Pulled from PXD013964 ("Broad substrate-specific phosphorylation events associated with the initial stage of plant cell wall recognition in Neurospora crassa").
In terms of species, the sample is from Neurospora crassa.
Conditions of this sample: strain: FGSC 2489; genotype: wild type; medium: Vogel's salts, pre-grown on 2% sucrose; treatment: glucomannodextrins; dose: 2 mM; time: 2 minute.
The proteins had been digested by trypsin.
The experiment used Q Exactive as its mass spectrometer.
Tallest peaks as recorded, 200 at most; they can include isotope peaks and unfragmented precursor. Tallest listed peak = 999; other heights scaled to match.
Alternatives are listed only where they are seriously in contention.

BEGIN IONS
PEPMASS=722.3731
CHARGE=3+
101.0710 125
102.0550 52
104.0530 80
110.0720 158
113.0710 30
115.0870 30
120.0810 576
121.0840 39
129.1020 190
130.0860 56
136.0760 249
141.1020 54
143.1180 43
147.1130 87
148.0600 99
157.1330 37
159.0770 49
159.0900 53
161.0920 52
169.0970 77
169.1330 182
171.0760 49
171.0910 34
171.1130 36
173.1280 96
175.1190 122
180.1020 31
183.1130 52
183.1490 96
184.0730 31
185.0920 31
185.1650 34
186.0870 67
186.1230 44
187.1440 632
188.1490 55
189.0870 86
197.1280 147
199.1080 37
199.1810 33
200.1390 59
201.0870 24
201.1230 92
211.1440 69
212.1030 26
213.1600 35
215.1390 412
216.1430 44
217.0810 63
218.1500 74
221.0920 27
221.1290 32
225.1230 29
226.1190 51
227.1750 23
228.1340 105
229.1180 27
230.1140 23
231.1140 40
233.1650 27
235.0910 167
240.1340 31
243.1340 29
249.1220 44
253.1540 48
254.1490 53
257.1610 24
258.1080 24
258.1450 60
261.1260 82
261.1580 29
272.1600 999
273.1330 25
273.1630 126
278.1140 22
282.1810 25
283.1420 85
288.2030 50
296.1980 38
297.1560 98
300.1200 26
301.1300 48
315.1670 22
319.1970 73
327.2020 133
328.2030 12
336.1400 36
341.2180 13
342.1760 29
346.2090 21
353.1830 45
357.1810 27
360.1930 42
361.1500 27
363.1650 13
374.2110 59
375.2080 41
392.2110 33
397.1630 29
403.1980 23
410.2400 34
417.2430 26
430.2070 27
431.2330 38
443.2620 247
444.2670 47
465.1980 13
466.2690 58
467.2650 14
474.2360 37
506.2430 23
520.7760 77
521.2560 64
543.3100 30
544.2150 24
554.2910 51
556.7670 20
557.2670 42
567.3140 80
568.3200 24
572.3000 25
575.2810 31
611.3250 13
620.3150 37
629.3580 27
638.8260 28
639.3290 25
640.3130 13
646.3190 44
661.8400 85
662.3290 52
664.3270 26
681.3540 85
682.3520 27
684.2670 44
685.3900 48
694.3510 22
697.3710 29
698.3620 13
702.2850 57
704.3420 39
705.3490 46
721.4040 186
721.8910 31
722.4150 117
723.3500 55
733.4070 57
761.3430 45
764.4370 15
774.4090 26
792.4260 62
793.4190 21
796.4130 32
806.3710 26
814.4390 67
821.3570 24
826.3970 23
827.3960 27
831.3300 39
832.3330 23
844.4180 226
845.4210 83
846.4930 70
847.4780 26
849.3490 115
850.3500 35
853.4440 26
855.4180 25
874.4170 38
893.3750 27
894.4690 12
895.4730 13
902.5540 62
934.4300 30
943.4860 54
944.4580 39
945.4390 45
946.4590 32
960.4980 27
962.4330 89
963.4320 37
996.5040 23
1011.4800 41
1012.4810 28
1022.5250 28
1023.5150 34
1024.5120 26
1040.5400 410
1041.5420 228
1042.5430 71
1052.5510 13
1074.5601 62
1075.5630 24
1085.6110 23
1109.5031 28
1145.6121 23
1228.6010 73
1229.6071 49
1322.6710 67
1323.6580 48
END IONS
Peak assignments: 175.1190 y1, 288.2030 y2, 417.2430 y3, 646.3190 y5, 761.3430 y6, 1011.4800 y8, 506.2430 y8^2+, 556.7670 y9^2+, 1322.6710 y11, 661.8400 y11^2+, 228.1340 b3, 342.1760 b4, 796.4130 y14-H2O^2+, 960.4980 y17-H2O^2+, 200.1390 a3, 102.0550 imm E, 110.0720 imm H, 1012.4810 y8 isotope
Candidate: GGLNITSTVPLTHIDNDEIR
Conf.: high, 90%
Runners-up: none close
Modified residues: none; Elemental formula: C92H153N27O33; Explained intensity: 8%; Organism: Neurospora crassa; Precursor neutral mass: 2164.097 Da; Residues whose order the peaks leave open: G1-L3, I5-V9, P10-L11, H13-I14, N16-D17